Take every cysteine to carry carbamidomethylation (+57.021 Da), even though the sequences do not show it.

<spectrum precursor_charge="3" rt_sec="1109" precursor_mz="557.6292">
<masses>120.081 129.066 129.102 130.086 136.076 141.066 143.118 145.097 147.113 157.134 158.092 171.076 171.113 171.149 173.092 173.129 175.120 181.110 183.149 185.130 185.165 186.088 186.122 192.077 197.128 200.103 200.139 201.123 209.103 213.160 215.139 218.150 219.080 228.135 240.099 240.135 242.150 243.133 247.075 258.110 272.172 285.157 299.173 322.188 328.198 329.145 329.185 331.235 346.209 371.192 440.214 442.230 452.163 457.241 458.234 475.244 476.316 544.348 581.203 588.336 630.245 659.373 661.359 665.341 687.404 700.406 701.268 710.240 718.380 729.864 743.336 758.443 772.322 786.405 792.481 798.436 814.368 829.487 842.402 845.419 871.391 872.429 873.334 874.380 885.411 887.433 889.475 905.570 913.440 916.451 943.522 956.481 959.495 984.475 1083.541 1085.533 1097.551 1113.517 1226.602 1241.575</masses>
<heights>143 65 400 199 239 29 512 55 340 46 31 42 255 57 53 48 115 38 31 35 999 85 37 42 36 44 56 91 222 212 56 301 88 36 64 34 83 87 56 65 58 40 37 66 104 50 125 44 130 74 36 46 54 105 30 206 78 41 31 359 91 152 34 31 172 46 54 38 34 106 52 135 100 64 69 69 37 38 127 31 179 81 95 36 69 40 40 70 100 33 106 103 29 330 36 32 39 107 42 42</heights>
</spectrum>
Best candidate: VIENRDDAAVIEQAK (prob. 99%)
Monoisotopic mass: 1669.8635 Da; Error: +1.3 ppm; Matched intensity: 58%; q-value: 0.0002; Neutral mass: 1669.866 Da
Assigned peaks: 129.102 -> y1-H2O | 130.086 -> y1-NH3 | 143.118 -> int(AV-CO) | 147.113 -> y1 | 171.113 -> int(AV) | 185.165 -> a2 | 200.103 -> int(QA) | 200.139 -> y2-H2O | 201.123 -> y2-NH3 | 213.160 -> b2 | 215.139 -> int(IE-CO) | 218.150 -> y2 | 240.099 -> int(EQ-H2O) | 242.150 -> int(AAV) | 243.133 -> int(IE) | 258.110 -> int(EQ) | 328.198 -> y3-H2O | 329.145 -> int(EQA) | 329.185 -> y3-NH3 | 346.209 -> y3 | 371.192 -> int(IEQ) | 442.230 -> int(IEQA) | 457.241 -> y4-H2O | 588.336 -> y5 | 665.341 -> y12²⁺ | 687.404 -> y6 | 729.864 -> y13²⁺ | 758.443 -> y7 | 786.405 -> y14²⁺ | 842.402 -> b7 | 913.440 -> b8 | 956.481 -> a9 | 984.475 -> b9 | 1083.541 -> b10

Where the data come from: Proteolysis was carried out with trypsin. The spectra come from Q Exactive HF, and fragmentation was by HCD.